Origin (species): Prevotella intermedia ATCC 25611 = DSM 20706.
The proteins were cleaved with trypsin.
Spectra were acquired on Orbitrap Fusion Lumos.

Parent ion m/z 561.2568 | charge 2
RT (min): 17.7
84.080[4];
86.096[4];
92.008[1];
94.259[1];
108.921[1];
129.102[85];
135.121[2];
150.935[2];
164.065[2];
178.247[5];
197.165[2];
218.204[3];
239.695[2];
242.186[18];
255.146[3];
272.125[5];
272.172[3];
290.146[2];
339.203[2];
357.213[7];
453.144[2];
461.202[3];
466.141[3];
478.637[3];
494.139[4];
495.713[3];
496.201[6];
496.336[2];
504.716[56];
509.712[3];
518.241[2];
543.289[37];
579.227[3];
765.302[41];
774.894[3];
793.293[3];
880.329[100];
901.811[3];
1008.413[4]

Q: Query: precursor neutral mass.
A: That works out to 1120.499 Da: (m/z − 1.00728) × 2.

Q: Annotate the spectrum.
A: {"Imm-K-NH3": 84.080, "Imm-L/I": 86.096, "b(2)": 242.186, "y(2)-NH3": 255.146, "int(PSS)": 272.125, "y(2)": 272.172, "b(3)-H2O": 339.203, "b(3)": 357.213, "int(KDC[+119.0041])": 466.141, "int(C[+119.0041]PSS)": 494.139, "y(8)-H2O++": 495.713, "y(8)-NH3++": 496.201, "y(8)++": 504.716, "y(5)": 543.289, "b(4)": 579.227, "y(6)": 765.302, "y(7)": 880.329}

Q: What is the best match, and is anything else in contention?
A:
* LKDC[+119.0041]PSSPR | probable, 90%

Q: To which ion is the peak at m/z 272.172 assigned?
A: m/z 272.172: y(2), the last 2 residues (PR), charge 1+.